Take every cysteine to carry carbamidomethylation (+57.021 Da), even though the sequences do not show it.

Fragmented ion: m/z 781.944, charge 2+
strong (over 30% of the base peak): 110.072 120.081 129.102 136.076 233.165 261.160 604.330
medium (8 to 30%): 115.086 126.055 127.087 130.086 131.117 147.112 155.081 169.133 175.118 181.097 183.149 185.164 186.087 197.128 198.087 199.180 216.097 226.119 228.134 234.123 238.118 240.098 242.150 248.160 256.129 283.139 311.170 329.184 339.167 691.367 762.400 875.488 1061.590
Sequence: FLLQSVIASPGTTTK
Probability: 99%
Monoisotopic mass: 1561.8716 Da | Matched intensity: 68% | Backbone bonds with an ion: 8 of 14 | Stretches of unproven order: F1-L2, L3-Q4, S5-V6, P10-T13
Interpreted peaks: y1 +K (147.112), y2 +T (248.160), y6 (604.330), y7 +S (691.367), y8 +A (762.400), y9 +I (875.488), y11 +SV (1061.590), b2 +FL (261.160), y1-H2O (129.102), y1-NH3 (130.086), a2 (233.165), PG-CO internal (127.087), PG internal (155.081), QS-H2O internal (198.087), QS internal (216.097), ASP-H2O internal (238.118), LQ internal (242.150), ASP internal (256.129), LQS-H2O internal (311.170), LQS internal (329.184), immonium F (120.081)

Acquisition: The protease here was trypsin. MS/MS fragmentation: HCD.